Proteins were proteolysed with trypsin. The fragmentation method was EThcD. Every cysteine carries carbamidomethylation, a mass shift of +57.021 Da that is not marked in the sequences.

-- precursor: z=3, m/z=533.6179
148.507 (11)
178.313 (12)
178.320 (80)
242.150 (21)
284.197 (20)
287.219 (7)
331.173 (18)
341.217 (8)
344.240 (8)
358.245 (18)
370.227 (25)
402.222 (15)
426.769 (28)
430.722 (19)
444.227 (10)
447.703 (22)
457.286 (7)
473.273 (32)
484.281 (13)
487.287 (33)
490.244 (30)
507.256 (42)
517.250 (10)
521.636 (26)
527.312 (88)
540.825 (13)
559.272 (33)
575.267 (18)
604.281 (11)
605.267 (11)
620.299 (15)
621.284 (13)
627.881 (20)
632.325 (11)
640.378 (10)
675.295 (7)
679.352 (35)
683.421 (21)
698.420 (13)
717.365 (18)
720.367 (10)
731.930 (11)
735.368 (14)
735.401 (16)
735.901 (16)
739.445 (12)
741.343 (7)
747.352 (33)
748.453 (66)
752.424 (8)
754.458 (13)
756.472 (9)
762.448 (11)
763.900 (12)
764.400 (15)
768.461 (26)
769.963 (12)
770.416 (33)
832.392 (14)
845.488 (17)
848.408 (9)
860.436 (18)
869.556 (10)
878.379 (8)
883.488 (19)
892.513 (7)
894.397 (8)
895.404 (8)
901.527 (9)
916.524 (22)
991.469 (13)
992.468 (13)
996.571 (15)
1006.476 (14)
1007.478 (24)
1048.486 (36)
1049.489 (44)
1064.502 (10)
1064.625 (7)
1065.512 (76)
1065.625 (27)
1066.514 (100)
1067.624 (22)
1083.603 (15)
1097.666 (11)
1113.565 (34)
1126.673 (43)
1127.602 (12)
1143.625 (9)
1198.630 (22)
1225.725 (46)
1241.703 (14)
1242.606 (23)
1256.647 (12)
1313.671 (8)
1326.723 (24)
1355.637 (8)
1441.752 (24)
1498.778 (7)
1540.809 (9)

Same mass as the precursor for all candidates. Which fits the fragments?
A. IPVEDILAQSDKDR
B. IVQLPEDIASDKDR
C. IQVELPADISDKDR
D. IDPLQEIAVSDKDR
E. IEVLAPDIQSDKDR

C, that is, IQVELPADISDKDR. b, y, c and z ions matched to peaks: 10 for A, 14 for B, 22 for C, 10 for D and 10 for E.

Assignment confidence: 99%
Interpreted peaks: y12^2 at 679.35; z10 at 1113.57; c4 at 487.29; c7 at 768.46; c12 at 1326.72; c13 at 1441.75; z11 at 1242.61; c11 at 1198.63; b2 at 242.15; c8 at 883.49; z6 at 717.37; c3 at 358.25; y5 at 620.30; c9 at 996.57; c10 at 1083.60; z3 at 402.22; z13^2 at 735.37; z7 at 832.39; z5 at 604.28; z4 at 517.25; y7 at 848.41; b3 at 341.22
Further peaks fit a co-eluting peptide: LRGEIAVLDIQDEK (3+), giving y5 at 632.33; b6 at 640.38; b7 at 739.45; y6 at 747.35; y7 at 860.44; y10 at 1143.63